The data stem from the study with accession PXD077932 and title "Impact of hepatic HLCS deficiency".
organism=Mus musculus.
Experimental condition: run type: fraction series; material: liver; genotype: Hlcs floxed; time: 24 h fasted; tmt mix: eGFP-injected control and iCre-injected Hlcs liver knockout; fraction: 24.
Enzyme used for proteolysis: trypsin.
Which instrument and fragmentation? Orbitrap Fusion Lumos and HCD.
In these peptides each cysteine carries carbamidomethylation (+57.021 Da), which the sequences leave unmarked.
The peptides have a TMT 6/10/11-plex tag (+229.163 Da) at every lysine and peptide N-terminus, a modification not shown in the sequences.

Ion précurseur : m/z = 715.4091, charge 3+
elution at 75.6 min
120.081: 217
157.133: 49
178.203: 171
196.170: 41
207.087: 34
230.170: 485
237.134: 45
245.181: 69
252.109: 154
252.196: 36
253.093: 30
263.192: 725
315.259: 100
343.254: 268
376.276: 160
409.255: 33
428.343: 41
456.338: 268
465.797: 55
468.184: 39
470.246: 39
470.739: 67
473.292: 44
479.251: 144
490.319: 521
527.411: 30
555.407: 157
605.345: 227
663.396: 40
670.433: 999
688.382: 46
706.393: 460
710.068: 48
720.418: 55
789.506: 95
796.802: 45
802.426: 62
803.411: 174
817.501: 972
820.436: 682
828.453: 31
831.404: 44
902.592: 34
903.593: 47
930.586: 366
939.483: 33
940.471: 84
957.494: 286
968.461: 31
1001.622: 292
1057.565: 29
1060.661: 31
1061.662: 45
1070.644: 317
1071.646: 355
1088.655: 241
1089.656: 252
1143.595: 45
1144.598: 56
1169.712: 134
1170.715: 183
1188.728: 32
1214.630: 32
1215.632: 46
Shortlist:
1. LIVDFLASVHNTDNK (99%)
Modifications: only the fixed ones | Precursor error: +0.5 ppm | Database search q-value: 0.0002 | Source protein: Monoacylglycerol lipase ABHD6 (Abhd6, Q8R2Y0) | Location: 319-333 | Species: Mus musculus | Observed mass: 2143.205 Da
Peak identities:
670.433  b4
817.501  b5
820.436  y5
490.319  y2
230.170  cleaved tag
706.393  y4
930.586  b6
1071.646  b8-H2O M+1
1070.644  b8-H2O
1001.622  b7
957.494  y6
343.254  b1
456.338  b2
1089.656  b8 M+1
1088.655  b8
605.345  y3
120.081  imm. F
1170.715  b9-H2O M+1
803.411  y5-NH3
376.276  y1
555.407  b3
252.109  internal HN
479.251  y6++
1169.712  b9-H2O
315.259  a1
789.506  a5
940.471  y6-NH3
470.739  y6-NH3++
802.426  y5-H2O
1144.598  y8 M+1
1215.632  y9 M+1
688.382  y4-H2O
237.134  internal VH
1143.595  y8
473.292  y2-NH3
428.343  a2
470.246  y6-H2O++
468.184  internal HNTD
902.592  a6
939.483  y6-H2O
1214.630  y9
1060.661  a8
527.411  a3